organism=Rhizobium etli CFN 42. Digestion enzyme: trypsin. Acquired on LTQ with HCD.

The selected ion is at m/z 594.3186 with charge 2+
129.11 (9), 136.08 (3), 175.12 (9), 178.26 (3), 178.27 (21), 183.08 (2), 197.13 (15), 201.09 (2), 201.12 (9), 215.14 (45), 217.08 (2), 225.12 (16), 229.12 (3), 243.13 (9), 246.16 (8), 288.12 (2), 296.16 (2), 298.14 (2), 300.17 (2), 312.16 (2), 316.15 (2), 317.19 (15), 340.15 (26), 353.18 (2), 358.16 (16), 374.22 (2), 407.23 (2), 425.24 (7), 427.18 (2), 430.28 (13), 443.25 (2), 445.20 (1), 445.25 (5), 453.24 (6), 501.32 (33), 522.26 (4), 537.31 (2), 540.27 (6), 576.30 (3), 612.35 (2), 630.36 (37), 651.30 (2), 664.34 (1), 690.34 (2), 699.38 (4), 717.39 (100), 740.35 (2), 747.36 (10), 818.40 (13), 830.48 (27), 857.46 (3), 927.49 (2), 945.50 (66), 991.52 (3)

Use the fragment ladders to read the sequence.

The precursor m/z of 594.3186 at charge 2+ translates to a neutral mass of 1186.623 Da.

The y-ion series, read from the C-terminus, with a start of 19.018 (water plus a proton):
y1 175.12: +156.10 = R
y2 246.16: +71.04 = A
y3 317.19: +71.03 = A
y4 430.28: +113.09 = L/I
y5 501.32: +71.04 = A
y6 630.36: +129.04 = E
y7 717.39: +87.03 = S
y8 830.48: +113.09 = L/I
y9 945.50: +115.02 = D
From the last y ion to the intact peptide (MH+): 242.13 = tentatively E + L/I, or K + N, order unknown

The b ladder begins at 1.007 (a proton) and is read from the N-terminus:
b2 243.13: +242.12 = tentatively E + L/I, or K + N, order unknown
b3 358.16: +115.03 = D

These steps get as far as <242.12>DLSEALAAR, leaving the gaps open. Mass does not tell L from I, so L stands for either.

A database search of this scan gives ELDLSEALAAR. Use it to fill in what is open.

Gap 242.12 -> EL (242.127)
The peptide's calculated mass is 1186.619 Da.

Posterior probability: 0.99
Peak annotations:
* 717.39 = y7
* 945.50 = y9
* 215.14 = a2
* 630.36 = y6
* 501.32 = y5
* 830.48 = y8
* 340.15 = b3-18
* 225.12 = b2-18
* 358.16 = b3
* 317.19 = y3
* 430.28 = y4
* 243.13 = b2
* 201.12 = internal LS
* 175.12 = y1
* 246.16 = y2
* 453.24 = b4-18
* 540.27 = b5-18
* 699.38 = y7-18
* 229.12 = internal LD
* 288.12 = internal SEA
* 201.09 = internal EA
* 927.49 = y9-18
* 298.14 = internal DLS-18
* 300.17 = y3-17
* 612.35 = y6-18
* 316.15 = internal DLS
* 407.23 = y8-17^2
* 217.08 = internal SE
* 740.35 = b7-18
* 183.08 = internal EA-18
* 445.20 = internal DLSE